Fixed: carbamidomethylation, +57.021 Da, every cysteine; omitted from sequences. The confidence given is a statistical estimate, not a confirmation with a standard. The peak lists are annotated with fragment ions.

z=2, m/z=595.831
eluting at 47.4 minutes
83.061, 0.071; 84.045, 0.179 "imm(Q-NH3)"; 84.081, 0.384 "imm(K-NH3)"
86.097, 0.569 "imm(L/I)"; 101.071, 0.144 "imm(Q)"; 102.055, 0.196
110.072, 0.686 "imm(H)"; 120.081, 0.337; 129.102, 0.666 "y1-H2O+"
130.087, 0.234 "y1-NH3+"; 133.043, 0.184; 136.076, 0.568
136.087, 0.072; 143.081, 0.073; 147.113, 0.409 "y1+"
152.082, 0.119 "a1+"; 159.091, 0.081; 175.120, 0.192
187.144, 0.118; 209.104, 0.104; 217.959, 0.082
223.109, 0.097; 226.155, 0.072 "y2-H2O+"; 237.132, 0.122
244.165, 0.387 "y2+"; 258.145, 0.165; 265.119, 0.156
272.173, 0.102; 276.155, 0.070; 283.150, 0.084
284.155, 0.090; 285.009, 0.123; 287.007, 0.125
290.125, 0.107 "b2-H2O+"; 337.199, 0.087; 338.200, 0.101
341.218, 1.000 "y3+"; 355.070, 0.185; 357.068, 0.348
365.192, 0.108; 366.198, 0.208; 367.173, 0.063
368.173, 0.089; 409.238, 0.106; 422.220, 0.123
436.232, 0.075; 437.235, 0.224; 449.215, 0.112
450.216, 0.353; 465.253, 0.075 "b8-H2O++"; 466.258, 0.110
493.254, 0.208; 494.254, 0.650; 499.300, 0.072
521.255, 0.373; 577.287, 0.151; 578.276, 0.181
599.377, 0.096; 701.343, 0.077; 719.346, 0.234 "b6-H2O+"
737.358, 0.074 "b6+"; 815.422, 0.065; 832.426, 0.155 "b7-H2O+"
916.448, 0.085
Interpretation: (+42.01)-HQQTVTIPPK, probability 40%
Neutral mass: 1189.647 Da

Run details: The sample was obtained from Homo sapiens. Human fingertip amputations were treated with a silicone finger cap with a reservoir from which wound fluid was collected at regular intervals during regeneration. Wound fluid proteomes were profiled by gel-based LC-MS/MS to characterize four clinically defined regeneration phases (coagulation, hypergranulation, proliferation, epithelialization). Each wound fluid sample was separated on a gel and cut into several regions that were measured separately. Conditions of this sample: material: wound fluid; clinical group: fingertip amputation wound; treatment: silicone finger cap. The protease here was trypsin. The spectra were recorded on Q Exactive HF.